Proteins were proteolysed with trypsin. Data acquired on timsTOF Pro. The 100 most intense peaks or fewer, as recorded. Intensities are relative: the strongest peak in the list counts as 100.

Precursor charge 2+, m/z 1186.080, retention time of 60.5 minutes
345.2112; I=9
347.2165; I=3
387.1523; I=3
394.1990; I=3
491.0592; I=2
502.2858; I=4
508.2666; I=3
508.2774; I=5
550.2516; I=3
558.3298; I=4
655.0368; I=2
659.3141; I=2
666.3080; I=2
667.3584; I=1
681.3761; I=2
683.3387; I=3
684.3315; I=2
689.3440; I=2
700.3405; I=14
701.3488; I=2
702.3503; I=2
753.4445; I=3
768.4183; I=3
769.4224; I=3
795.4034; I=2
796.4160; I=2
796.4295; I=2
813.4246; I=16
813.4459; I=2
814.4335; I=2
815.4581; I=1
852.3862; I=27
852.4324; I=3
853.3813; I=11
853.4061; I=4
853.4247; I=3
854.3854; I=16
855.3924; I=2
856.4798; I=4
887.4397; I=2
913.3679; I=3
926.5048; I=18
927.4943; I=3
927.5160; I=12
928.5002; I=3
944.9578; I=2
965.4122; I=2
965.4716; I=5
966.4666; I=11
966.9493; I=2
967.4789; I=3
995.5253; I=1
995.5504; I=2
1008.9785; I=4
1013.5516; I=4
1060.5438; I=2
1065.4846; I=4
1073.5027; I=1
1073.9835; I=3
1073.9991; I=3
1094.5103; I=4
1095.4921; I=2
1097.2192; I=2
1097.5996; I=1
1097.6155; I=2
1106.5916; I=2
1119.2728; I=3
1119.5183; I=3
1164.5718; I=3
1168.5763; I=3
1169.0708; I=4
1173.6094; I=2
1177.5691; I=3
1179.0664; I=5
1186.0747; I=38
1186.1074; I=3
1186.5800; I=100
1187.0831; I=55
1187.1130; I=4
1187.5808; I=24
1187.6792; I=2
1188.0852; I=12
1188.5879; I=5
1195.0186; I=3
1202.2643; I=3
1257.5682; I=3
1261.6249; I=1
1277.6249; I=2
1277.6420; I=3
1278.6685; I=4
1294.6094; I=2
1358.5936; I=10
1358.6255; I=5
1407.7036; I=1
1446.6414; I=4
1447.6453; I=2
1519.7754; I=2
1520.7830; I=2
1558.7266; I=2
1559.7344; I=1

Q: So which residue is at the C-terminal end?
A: Lysine, i.e. K.

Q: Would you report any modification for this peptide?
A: Yes. To be listed: carbamidomethylation on C16.

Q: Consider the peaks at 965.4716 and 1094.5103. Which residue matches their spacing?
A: The spacing of 129.0387 matches glutamate (E), whose residue mass is 129.0426.

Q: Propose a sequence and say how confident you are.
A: IIEEQSLLSTYELPSC[Carbamidomethyl]YPTK (near certain, 99%)

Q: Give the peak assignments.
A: 345.2112 = y3; 508.2774 = y4; 700.3405 = b6; 701.3488 = b6 iso1; 795.4034 = b7-H2O; 796.4160 = b7-NH3; 813.4459 = b7; 852.3862 = y7; 926.5048 = b8; 927.5160 = b8 iso1; 965.4716 = y8; 995.5504 = b9-H2O; 1013.5516 = b9; 1094.5103 = y9; 1177.5691 = prec-NH3^2; 1186.0747 = prec^2; 1186.5800 = prec^2 iso1; 1187.0831 = prec^2 iso2; 1187.5808 = prec^2 iso3; 1257.5682 = y10; 1277.6420 = b11; 1358.6255 = y11; 1519.7754 = b13; 1520.7830 = b13 iso1; 1558.7266 = y13; 1559.7344 = y13 iso1

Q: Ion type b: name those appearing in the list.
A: b6, b7, b8, b9, b11 and b13.

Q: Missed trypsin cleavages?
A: There are none.

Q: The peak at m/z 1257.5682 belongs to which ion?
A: m/z 1257.5682 corresponds to y10, i.e. the last 10 residues (YELPSCYPTK), charge 1+.

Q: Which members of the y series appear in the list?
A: y3, y4, y7, y8, y9, y10, y11 and y13.